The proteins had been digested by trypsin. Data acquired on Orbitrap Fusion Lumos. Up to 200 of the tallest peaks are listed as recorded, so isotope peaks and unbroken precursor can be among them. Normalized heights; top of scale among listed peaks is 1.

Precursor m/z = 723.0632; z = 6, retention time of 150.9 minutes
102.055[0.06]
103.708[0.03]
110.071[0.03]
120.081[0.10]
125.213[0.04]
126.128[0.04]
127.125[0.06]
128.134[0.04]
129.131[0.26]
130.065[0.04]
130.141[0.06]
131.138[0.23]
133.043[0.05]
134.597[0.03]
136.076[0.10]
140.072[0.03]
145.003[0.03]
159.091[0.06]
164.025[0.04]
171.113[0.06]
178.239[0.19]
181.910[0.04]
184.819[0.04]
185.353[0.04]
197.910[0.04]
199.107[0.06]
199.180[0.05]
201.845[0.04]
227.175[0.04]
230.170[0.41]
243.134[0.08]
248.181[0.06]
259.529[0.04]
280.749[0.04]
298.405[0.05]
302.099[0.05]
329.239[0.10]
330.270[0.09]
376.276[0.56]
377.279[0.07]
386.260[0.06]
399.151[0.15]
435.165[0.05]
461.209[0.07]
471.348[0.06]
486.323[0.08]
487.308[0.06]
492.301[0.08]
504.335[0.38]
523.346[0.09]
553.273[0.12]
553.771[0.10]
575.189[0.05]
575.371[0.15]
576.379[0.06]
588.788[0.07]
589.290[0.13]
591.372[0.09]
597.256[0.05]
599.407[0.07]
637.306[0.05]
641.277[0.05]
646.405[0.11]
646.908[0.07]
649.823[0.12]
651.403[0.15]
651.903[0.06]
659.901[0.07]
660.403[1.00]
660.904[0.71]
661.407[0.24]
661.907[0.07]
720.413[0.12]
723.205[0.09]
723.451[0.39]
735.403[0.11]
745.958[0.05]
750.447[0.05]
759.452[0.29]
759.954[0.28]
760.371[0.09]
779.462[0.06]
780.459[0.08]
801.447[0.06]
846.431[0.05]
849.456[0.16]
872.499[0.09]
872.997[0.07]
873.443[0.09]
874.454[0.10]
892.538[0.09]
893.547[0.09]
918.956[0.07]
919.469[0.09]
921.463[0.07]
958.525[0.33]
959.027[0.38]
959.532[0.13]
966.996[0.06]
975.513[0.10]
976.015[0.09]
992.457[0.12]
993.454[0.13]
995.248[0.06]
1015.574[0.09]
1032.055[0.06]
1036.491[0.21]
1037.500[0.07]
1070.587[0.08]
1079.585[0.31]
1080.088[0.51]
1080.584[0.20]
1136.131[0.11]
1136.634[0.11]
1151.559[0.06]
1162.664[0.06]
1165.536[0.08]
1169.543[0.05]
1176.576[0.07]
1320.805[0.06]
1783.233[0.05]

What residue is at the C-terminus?
Residue: lysine (K).

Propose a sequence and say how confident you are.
{"[TMT6plex]-VYVEELK[TMT6plex]PTPEGDLEILLQK[TMT6plex]WEN[Deamidated]GEC[Carbamidomethyl]AQK[TMT6plex]": "99%"}

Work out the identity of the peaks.
102.055: imm(E) | 126.128: reporter | 127.125: reporter | 128.134: reporter | 129.131: reporter | 130.141: reporter | 131.138: reporter | 133.043: imm(C(cam)) | 136.076: imm(Y) | 159.091: imm(W) | 171.113: internal PT-CO | 199.107: internal PT | 199.180: internal IL-CO | 227.175: internal IL | 230.170: intact tag | 243.134: internal EL | 302.099: internal EGD | 329.239: b1 | 376.276: y1 | 377.279: y1+i | 399.151: internal PEGD | 471.348: internal LK[TMT6plex] | 486.323: y2-H2O | 487.308: y2-NH3 | 492.301: b2 | 504.335: y2 | 575.371: y3 | 576.379: y3+i | 591.372: b3 | 597.256: internal PTPEGD | 599.407: internal LQK[TMT6plex] | 641.277: internal PEGDLE | 651.403: b7-H2O^2 | 651.903: b7-H2O^2+i | 660.403: b7^2 | 660.904: b7^2+i | 661.407: b7^2+2i | 661.907: b7^2+3i | 720.413: b4 | 735.403: y4 | 750.447: b9-H2O^2 | 759.452: b9^2 | 759.954: b9^2+i | 801.447: internal QK[TMT6plex]WE | 846.431: y5-H2O | 849.456: b5 | 872.499: b11^2 | 872.997: b11^2+i | 921.463: y6 | 958.525: b13^2 | 959.027: b13^2+i | 959.532: b13^2+2i | 966.996: y12-NH3^2 | 975.513: y12^2 | 976.015: y12^2+i | 1032.055: y13^2 | 1036.491: y7 | 1037.500: y7+i | 1070.587: b15-H2O^2 | 1079.585: b15^2 | 1080.088: y14-NH3^2 | 1080.584: y14-NH3^2+i | 1136.131: b16^2 | 1136.634: b16^2+i | 1165.536: y8

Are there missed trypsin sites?
It contains 1, located after K20.

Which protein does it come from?
Beta-lactoglobulin (LGB, P02754, Bos taurus), residues 57 to 85.